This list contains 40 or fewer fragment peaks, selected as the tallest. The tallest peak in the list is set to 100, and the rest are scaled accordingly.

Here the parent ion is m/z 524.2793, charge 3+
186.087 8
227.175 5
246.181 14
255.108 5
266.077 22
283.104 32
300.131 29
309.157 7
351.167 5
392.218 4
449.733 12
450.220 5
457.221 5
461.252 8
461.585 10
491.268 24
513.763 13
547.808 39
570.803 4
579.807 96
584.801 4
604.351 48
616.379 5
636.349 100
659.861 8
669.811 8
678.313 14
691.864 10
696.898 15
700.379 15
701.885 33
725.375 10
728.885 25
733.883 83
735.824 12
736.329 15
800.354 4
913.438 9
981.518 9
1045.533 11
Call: NGQLLFDRPM(+15.99)HVK
Est. probability: 0.99
Not ruled out: none in contention
PTMs: oxidation on M10
Explained intensity: 58%
Bonds covered: 8 of 12
From protein: Heterogeneous nuclear ribonucleoprotein M (HNRNPM, P52272)
Residues: 265-277
Species: Homo sapiens
Fragment assignments: 636.349 y10^2, 579.807 y9^2, 604.351 y10-CH4SO^2, 547.808 y9-CH4SO^2, 283.104 b3-NH3, 300.131 b3, 728.885 y12^2, 700.379 y11^2, 246.181 y2, 449.733 y7^2, 1045.533 y8, 691.864 y11-NH3^2, 186.087 internal GQ, 227.175 internal LL, 392.218 y6^2, 570.803 y9-H2O^2

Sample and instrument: The sample was taken from Homo sapiens. Experimental condition: run type: fraction series; material: cell lysate tryptic digest; method: 2D SCX-RP UHPLC-MS/MS, long gradients; fraction: SCX 500 mM salt step. The fragmentation method was HCD.